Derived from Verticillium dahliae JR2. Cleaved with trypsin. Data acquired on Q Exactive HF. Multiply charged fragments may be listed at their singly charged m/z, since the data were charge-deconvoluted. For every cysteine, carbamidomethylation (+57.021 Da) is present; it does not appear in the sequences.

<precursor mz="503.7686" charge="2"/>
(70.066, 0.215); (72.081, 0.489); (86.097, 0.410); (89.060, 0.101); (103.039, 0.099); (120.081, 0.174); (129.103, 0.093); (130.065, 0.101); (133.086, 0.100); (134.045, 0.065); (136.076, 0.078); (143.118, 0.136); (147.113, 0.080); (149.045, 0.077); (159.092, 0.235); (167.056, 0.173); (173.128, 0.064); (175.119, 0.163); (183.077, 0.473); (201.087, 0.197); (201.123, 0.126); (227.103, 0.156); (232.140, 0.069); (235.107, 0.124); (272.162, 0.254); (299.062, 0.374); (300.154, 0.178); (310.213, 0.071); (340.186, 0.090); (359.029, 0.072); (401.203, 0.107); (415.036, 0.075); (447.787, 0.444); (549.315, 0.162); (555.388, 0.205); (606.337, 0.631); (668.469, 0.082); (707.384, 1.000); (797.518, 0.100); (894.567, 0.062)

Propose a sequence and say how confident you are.
(ac)-SAVTGGFLGR (prob. 99%)

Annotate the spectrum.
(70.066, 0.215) unknown; (72.081, 0.489) imm. V; (86.097, 0.410) imm. L/I; (89.060, 0.101) unknown; (103.039, 0.099) unknown; (120.081, 0.174) imm. F; (129.103, 0.093) unknown; (130.065, 0.101) unknown; (133.086, 0.100) unknown; (134.045, 0.065) unknown; (136.076, 0.078) unknown; (143.118, 0.136) unknown; (147.113, 0.080) unknown; (149.045, 0.077) unknown; (159.092, 0.235) unknown; (167.056, 0.173) unknown; (173.128, 0.064) internal-VT-CO; (175.119, 0.163) y1; (183.077, 0.473) b2-H2O; (201.087, 0.197) b2; (201.123, 0.126) internal-VT; (227.103, 0.156) unknown; (232.140, 0.069) y2; (235.107, 0.124) unknown; (272.162, 0.254) a3; (299.062, 0.374) unknown; (300.154, 0.178) b3; (310.213, 0.071) unknown; (340.186, 0.090) unknown; (359.029, 0.072) unknown; (401.203, 0.107) b4; (415.036, 0.075) unknown; (447.787, 0.444) unknown; (549.315, 0.162) y5; (555.388, 0.205) unknown; (606.337, 0.631) y6; (668.469, 0.082) unknown; (707.384, 1.000) y7; (797.518, 0.100) unknown; (894.567, 0.062) unknown

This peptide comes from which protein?
AP-2 complex subunit alpha (BJF96_g7956, A0A366PZM0), residues 2 to 11.